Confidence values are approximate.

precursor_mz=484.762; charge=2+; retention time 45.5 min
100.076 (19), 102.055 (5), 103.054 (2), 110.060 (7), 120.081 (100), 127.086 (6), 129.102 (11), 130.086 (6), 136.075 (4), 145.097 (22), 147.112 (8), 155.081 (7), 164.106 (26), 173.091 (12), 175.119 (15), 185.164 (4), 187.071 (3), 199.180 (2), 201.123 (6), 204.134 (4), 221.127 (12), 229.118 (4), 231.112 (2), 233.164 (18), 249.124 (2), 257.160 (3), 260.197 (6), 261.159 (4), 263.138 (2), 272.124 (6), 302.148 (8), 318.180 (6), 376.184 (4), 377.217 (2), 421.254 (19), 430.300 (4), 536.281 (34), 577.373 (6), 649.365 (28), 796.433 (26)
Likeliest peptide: ATFLDFVR (99%)
Formula: C46H69N11O12; Monoisotopic mass: 967.5127 Da; Bonds covered: 5 of 7; Source protein: Uncharacterized protein (PCOR1329_LOCUS78581, A0ABN9XP75); Residues: 343-350; Stretches of unproven order: A1-T2, F6-V7
Peaks accounted for: 120.081 immonium F | 145.097 a2 | 155.081 b2-H2O | 173.091 b2 | 175.119 y1 | 201.123 LD-CO internal | 221.127 TF-CO internal | 229.118 LD internal | 231.112 TF-H2O internal | 233.164 FL-CO internal | 249.124 TF internal | 257.160 y2-NH3 | 261.159 FL internal | 302.148 b3-H2O | 376.184 FLD internal | 421.254 y3 | 536.281 y4 | 649.365 y5 | 796.433 y6

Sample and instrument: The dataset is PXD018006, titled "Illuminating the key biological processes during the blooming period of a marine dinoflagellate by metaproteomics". Species: Prorocentrum donghaiense. Experimental condition: material: cells (field phytoplankton); setting: coastal sea, dinoflagellate bloom area; extract: tryptic peptides, high-pH reversed-phase fraction. Peptides were produced with trypsin as the protease. Measured on Q Exactive HF (HCD).